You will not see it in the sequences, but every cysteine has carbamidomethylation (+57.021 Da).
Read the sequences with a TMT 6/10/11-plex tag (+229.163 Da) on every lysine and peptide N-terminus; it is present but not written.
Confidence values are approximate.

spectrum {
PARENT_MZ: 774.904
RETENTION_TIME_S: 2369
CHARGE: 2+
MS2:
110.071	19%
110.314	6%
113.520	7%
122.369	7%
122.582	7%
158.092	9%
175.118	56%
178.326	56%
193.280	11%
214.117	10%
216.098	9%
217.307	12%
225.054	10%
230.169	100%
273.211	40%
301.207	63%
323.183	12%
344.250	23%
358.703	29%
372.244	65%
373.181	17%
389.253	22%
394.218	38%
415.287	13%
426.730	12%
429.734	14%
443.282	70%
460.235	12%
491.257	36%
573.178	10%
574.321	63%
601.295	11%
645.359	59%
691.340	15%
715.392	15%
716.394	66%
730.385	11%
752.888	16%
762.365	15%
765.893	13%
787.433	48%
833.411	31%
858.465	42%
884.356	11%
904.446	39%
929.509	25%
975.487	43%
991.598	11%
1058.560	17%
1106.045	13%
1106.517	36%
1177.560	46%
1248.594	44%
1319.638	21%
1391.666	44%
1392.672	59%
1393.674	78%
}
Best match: AAAMAAAAAETSQR
Reliability: confident
Theoretical neutral mass: 1547.7929 Da
Explained intensity: 66%
Protein's organism: Homo sapiens
Peak annotations: [(230.169, "cleaved tag"), (443.282, "b3"), (716.394, "b6"), (372.244, "b2"), (301.207, "b1"), (574.321, "b4"), (645.359, "b5"), (175.118, "y1"), (787.433, "b7"), (1177.560, "y12"), (1248.594, "y13"), (975.487, "y10"), (858.465, "b8"), (273.211, "a1"), (904.446, "y9"), (491.257, "y4"), (1106.517, "y11"), (833.411, "y8"), (929.509, "b9"), (344.250, "a2"), (373.181, "y3-NH3"), (1058.560, "b10"), (762.365, "y7"), (691.340, "y6"), (765.893, "parent-H2O^2"), (415.287, "a3"), (214.117, "int(AAA)"), (158.092, "y1-NH3"), (216.098, "int(SQ)")]

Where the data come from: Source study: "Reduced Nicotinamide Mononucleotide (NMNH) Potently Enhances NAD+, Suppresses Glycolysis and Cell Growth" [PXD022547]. The material is from Homo sapiens. Sample conditions: material: cultured cells. The proteins underwent trypsin digestion. Fragmentation by HCD; spectra measured on Orbitrap Fusion Lumos.